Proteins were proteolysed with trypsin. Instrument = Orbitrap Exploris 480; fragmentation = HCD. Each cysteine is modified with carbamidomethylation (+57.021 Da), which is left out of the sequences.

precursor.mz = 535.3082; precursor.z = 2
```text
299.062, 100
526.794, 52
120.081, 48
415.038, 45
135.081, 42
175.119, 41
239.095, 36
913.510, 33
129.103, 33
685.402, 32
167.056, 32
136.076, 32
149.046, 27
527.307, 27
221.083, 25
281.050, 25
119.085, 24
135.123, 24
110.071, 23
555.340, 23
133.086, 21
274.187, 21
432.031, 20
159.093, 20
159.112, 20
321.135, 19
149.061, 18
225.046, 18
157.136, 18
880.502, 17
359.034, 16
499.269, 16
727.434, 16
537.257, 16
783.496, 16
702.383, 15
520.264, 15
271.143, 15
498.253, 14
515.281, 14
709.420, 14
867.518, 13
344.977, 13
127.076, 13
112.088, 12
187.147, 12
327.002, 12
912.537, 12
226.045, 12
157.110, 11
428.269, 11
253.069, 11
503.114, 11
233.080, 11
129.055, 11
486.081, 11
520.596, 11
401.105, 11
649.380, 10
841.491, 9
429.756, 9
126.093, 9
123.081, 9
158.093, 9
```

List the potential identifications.
RWLVPGWR
ID confidence: high, 99%

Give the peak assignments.
526.794  parent-NH3++
175.119  y1
913.510  y7
555.340  b4
159.093  immonium W
727.434  y6
498.253  y4-NH3
515.281  y4
709.420  b6
112.088  immonium R-NH3
157.110  y1-H2O
428.269  a3
158.093  y1-NH3

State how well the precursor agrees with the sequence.
By calculation the m/z is 535.3063, which means an error of +3.5 ppm.

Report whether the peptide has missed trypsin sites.
The peptide has 1, after R1.

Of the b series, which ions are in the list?
b4 and b6.